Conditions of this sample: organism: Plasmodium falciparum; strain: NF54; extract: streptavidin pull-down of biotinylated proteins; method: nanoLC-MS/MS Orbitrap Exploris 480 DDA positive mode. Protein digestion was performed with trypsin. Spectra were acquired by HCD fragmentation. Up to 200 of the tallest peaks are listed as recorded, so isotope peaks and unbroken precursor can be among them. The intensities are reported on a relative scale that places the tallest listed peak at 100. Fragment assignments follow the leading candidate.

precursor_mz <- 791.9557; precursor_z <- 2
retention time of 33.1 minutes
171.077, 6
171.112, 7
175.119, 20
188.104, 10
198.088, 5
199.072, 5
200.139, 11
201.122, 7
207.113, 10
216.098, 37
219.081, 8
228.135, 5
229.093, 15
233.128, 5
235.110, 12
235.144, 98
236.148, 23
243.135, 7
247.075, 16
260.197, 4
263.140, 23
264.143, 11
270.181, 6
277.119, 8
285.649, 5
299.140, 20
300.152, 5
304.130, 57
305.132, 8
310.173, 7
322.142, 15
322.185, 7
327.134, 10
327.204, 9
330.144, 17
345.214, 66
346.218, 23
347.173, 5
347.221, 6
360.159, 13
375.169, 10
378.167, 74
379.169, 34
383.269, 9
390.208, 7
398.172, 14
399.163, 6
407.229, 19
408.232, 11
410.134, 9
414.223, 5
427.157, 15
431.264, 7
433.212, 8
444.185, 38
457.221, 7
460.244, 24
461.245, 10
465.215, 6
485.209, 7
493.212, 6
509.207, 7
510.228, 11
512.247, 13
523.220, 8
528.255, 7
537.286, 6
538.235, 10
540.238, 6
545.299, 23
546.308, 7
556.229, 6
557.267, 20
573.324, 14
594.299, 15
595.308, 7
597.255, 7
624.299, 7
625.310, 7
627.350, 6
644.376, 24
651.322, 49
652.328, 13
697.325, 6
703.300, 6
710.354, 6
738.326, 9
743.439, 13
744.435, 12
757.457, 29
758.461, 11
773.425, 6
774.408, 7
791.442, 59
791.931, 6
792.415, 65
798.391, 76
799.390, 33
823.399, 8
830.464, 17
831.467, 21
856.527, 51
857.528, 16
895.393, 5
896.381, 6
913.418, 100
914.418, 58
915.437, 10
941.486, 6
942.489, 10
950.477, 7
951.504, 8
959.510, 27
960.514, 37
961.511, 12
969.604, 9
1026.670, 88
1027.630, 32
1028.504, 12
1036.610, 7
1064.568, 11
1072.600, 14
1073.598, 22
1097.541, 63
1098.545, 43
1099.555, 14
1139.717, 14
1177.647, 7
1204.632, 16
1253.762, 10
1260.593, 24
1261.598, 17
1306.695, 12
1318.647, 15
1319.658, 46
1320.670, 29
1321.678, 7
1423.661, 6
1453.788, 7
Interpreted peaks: 188.104 [a2], 198.088 [b2-18], 199.072 [b2-17], 216.098 [b2], 260.197 [y2], 330.144 [b3], 427.157 [b4-17], 431.264 [y4], 444.185 [b4], 540.238 [b5-17], 545.299 [y5], 557.267 [b5], 627.350 [y6-17], 644.376 [y6], 710.354 [b7-17], 757.457 [y7], 758.461 [y7 13C], 856.527 [y8], 857.528 [y8 13C], 969.604 [y9], 1139.717 [y11], 1253.762 [y12], 1306.695 [b13-17]
Candidate: NTNNIGIVLVNNGLK
Estimated confidence: 99%
Modified residues: none; Elemental formula: C68H119N21O22; Mass error: +8.2 ppm; Explained intensity: 15%; Cleavages seen: 11 of 14; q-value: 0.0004; Observed mass: 1581.897 Da; Residues whose order the peaks leave open: N1-T2, N12-G13, L14-K15
Likely interfering peptide: GTYYAIDFGGTNFR (2+, m/z 791.37): 175.119 [y1], 322.142 [b3], 322.185 [y2], 594.299 [y5], 651.322 [y6], 798.391 [y7], 913.418 [y8], 1097.541 [y10], 1423.661 [y12]